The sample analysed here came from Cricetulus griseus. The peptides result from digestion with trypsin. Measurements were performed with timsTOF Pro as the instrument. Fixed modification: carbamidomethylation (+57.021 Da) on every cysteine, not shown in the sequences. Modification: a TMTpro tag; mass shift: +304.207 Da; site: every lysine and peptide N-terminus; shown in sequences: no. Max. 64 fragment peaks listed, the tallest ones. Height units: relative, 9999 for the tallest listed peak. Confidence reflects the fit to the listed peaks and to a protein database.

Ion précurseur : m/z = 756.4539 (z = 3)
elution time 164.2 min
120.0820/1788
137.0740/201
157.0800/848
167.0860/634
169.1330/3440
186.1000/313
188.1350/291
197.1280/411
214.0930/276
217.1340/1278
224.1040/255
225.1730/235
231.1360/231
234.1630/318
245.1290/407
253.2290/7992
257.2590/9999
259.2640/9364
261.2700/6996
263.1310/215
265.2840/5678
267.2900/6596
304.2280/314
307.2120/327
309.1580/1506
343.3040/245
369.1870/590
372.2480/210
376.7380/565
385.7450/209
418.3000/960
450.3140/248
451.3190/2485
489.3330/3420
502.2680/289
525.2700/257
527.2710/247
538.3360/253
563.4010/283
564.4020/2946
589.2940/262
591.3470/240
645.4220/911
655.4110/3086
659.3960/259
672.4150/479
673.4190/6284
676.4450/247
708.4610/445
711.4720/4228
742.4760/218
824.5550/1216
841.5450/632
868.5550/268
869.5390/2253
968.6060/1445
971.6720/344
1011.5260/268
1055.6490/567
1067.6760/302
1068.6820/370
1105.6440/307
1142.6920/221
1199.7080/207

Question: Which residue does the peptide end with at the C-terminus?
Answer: Lysine, i.e. K.

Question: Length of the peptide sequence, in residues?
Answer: Residues: 16.

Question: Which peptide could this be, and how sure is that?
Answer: IAPSPVVSSGPFLFIK (prob. 90%)

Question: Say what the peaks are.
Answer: F immonium 120.0820, b1 418.3000, y1 451.3190, b2 489.3330, y2 564.4020, a4 645.4220, b4-H2O 655.4110, b4 673.4190, y3 711.4720, y4 824.5550, a6 841.5450, b6 869.5390, b7 968.6060, b8 1055.6490, y6 1068.6820, b10 1199.7080

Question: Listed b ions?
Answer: b1, b2, b4, b6, b7, b8 and b10.